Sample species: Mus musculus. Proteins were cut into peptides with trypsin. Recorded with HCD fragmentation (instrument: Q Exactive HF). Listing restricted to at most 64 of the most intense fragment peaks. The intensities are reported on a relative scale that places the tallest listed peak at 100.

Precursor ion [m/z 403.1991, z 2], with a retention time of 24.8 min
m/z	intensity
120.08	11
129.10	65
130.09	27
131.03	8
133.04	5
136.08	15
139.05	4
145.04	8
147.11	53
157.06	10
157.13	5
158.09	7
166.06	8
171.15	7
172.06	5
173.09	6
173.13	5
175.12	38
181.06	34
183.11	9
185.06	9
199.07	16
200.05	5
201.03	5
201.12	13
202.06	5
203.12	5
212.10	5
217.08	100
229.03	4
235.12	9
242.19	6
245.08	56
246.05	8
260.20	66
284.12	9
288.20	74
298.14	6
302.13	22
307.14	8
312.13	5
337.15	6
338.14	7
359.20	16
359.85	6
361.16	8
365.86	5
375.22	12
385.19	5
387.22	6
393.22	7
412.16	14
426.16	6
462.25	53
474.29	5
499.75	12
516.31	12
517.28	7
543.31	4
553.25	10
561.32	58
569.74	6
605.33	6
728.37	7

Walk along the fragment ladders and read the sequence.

Charge 2+ and m/z 403.1991 put the neutral mass of the precursor at 804.384 Da.

Take water plus a proton (19.018) as the start and read the y series from the C-terminus:
y1 147.11: +128.09 = K
y2 260.20: +113.09 = L/I
y3 375.22: +115.02 = D
y4 462.25: +87.03 = S
y5 561.32: +99.07 = V
From the last y ion to the intact peptide (MH+): 244.07 = a gap that may be D + E, or M(+15.99) + P (this step gives no order)

Result: <244.07>VSDLK, incomplete where a mass is shown. L is written for L/I.

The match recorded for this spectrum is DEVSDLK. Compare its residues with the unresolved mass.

Gap 244.07 -> DE (244.070)
Peptide mass: 804.387 Da (calculated).

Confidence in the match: 98%
Peak annotations: [(129.10, "y1-H2O"), (130.09, "y1-NH3"), (147.11, "y1"), (217.08, "a2"), (242.19, "y2-H2O"), (245.08, "b2"), (260.20, "y2"), (284.12, "VSD-H2O internal"), (302.13, "VSD internal"), (375.22, "y3"), (462.25, "y4"), (543.31, "y5-H2O"), (561.32, "y5")]